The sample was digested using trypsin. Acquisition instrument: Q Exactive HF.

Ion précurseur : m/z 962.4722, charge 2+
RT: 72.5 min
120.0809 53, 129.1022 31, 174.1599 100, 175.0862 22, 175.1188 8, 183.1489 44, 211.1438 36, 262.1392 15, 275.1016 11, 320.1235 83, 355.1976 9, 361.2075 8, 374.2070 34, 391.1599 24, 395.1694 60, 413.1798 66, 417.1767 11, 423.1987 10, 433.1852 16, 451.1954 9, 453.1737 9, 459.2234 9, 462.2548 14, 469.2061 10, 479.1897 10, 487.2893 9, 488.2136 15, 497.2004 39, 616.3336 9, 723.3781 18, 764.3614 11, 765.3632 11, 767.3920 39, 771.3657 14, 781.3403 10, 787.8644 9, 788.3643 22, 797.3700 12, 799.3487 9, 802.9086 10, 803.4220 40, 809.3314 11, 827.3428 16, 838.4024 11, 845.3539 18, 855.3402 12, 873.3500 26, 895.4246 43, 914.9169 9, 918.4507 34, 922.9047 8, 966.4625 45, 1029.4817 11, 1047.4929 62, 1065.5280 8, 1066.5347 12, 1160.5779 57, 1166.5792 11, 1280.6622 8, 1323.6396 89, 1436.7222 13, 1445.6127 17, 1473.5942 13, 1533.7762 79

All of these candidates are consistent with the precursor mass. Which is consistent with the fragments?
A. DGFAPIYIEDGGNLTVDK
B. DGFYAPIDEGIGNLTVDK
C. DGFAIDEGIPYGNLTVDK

A; DGFAPIYIEDGGNLTVDK. A count of matched b and y ions gives 16 for A, 7 for B and 8 for C.

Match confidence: 99%
Fragment assignments: 262.14 y2 | 361.21 y3 | 462.25 y4 | 803.42 y8 | 918.45 y9 | 1047.49 y10 | 1160.58 y11 | 1323.64 y12 | 1436.72 y13 | 1533.78 y14 | 767.39 y14++ | 802.91 y15++ | 320.12 b3 | 391.16 b4 | 488.21 b5 | 764.36 b7 | 129.10 y1-H2O | 1029.48 y10-H2O | 183.15 internal PI-CO | 211.14 internal PI | 374.21 internal PIY | 487.29 internal PIYI | 616.33 internal PIYIE | 120.08 imm. F